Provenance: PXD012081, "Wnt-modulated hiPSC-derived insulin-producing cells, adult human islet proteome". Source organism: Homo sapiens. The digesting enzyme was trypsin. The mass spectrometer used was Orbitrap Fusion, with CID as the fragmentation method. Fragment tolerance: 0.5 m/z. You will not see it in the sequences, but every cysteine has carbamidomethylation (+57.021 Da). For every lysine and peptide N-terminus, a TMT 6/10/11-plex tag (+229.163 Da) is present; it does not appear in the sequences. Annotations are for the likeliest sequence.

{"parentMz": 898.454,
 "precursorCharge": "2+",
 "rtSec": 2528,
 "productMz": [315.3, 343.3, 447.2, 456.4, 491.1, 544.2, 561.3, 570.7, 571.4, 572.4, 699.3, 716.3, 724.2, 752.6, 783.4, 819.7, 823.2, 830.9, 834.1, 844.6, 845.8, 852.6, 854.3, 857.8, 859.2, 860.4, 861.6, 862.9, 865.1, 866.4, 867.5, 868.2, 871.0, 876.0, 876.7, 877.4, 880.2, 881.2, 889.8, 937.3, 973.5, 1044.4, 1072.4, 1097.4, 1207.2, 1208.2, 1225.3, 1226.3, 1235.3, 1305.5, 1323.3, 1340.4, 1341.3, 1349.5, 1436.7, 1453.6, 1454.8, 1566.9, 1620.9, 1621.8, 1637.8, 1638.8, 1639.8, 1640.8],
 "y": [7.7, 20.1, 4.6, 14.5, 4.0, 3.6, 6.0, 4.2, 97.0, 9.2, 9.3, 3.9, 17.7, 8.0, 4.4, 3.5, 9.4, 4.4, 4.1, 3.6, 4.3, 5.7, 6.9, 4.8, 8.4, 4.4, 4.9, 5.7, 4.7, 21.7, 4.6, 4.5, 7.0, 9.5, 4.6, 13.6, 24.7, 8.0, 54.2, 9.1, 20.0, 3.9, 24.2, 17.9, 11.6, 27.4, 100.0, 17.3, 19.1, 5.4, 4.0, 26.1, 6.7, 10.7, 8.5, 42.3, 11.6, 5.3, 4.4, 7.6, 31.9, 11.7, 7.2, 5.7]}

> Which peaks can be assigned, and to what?
315.3 (a(1)) | 343.3 (b(1)) | 447.2 (y(4)) | 456.4 (b(2)) | 544.2 (y(5)-NH3) | 561.3 (y(5)) | 571.4 (b(3)) | 572.4 (b(3) 13C) | 699.3 (b(4)) | 724.2 (y(6)) | 823.2 (y(7)) | 859.2 (b(5)) | 889.8 (precursor-H2O^2+) | 937.3 (y(8)) | 973.5 (b(6)) | 1044.4 (a(7)) | 1072.4 (b(7)) | 1097.4 (y(9)) | 1225.3 (y(10)) | 1226.3 (y(10) 13C) | 1235.3 (b(8)) | 1323.3 (y(11)-NH3) | 1340.4 (y(11)) | 1341.3 (y(11) 13C) | 1349.5 (b(9)) | 1436.7 (b(10)) | 1453.6 (y(12)) | 1454.8 (y(12) 13C) | 1621.8 (b(12))

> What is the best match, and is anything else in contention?
* ILDQCNVYNSGQR | secure

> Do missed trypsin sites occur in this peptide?
Missed sites: 0.

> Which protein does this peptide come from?
Heterogeneous nuclear ribonucleoprotein U-like protein 2 (HNRNPUL2, Q1KMD3), residues 534 to 546.

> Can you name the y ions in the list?
y4, y5, y6, y7, y8, y9, y10, y11 and y12.